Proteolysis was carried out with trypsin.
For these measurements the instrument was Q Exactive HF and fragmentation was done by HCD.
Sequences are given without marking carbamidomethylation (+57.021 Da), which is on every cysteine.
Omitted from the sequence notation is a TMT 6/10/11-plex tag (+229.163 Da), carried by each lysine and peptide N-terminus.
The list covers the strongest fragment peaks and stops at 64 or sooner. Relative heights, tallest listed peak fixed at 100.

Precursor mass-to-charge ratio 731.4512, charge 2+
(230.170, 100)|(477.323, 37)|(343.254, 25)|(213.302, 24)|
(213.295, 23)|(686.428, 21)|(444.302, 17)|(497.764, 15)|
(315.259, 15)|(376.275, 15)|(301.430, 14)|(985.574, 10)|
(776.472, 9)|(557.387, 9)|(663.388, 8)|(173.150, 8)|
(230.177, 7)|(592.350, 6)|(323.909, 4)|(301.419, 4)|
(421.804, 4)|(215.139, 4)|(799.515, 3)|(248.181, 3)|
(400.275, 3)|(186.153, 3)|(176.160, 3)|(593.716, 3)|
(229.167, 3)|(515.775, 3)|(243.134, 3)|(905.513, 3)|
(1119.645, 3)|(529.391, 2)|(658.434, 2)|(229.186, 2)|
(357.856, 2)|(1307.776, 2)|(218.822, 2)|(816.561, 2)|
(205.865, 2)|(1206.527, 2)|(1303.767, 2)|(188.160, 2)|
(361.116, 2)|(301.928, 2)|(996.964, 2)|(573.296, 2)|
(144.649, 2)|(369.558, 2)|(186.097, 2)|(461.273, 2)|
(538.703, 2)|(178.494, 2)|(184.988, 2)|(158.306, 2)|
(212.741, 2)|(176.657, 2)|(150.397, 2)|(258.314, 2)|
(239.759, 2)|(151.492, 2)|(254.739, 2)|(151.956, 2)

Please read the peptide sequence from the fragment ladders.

A neutral mass of 1460.888 Da follows from the precursor at m/z 731.4512 with charge 2+.

In the y series, reading runs from the C-terminus and begins at water plus a proton (19.018):
y1 376.275: +357.257 = K(+229.16)
y2 477.323: +101.048 = T
y3 592.350: +115.027 = D
y4 663.388: +71.038 = A
y5 776.472: +113.084 = L/I
y6 905.513: +129.041 = E
y8 1119.645: +214.132 = a gap that fits L/I + T (order open)
Delta (MH+ - last y): 342.25 = L/I with the terminal +229.16

b series (read from the N-terminus; start 1.007, a proton):
b1 343.254: +342.247 = L/I with the terminal +229.16
b2 444.302: +101.048 = T
b3 557.387: +113.085 = L/I
b4 686.428: +129.041 = E
b5 799.515: +113.087 = L/I
b7 985.574: +186.059 = a gap that fits A + D, or E + G (order open)
From the final b ion to the whole peptide (MH+ minus water): 458.31 = a gap that fits K(+229.16) + T (order open)

The peptide in the match is LTLELADTK, at 1460.886 Da by calculation. These steps cannot tell L from I.

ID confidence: 99%
Fragment annotation:
* 230.17 = whole tag
* 315.26 = a(1)
* 343.25 = b(1)
* 376.28 = y(1)
* 444.30 = b(2)
* 477.32 = y(2)
* 529.39 = a(3)
* 557.39 = b(3)
* 592.35 = y(3)
* 658.43 = a(4)
* 663.39 = y(4)
* 686.43 = b(4)
* 776.47 = y(5)
* 799.52 = b(5)
* 905.51 = y(6)
* 985.57 = b(7)
* 1119.65 = y(8)